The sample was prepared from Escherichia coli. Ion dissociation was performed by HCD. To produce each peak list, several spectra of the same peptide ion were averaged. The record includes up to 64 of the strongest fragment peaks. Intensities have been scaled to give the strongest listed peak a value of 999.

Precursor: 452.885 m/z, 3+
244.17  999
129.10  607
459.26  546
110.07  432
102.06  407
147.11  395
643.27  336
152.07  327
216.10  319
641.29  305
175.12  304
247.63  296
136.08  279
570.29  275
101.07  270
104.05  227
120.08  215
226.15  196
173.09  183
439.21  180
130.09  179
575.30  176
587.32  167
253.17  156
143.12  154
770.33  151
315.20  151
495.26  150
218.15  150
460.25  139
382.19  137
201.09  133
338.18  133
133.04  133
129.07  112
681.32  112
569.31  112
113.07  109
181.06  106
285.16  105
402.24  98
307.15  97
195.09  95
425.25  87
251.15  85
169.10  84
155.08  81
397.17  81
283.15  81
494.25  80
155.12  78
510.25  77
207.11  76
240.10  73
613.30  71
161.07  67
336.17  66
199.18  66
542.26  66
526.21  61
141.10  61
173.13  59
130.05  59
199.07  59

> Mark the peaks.
101.07 -> imm. Q, 102.06 -> imm. E, 104.05 -> imm. M, 110.07 -> imm. H, 129.10 -> y1-H2O, 130.09 -> y1-NH3, 147.11 -> y1, 216.10 -> int GSA, 226.15 -> y2-H2O, 244.17 -> y2, 285.16 -> y6-H2O++, 315.20 -> y3, 382.19 -> b3, 397.17 -> int HGMA, 402.24 -> y4, 439.21 -> b4, 459.26 -> y5, 460.25 -> y5 isotope, 569.31 -> y6-H2O, 570.29 -> y6-NH3, 587.32 -> y6, 613.30 -> a6, 641.29 -> b6, 770.33 -> b7

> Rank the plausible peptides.
MLHGMAEQGSAPK
Est. probability: 0.99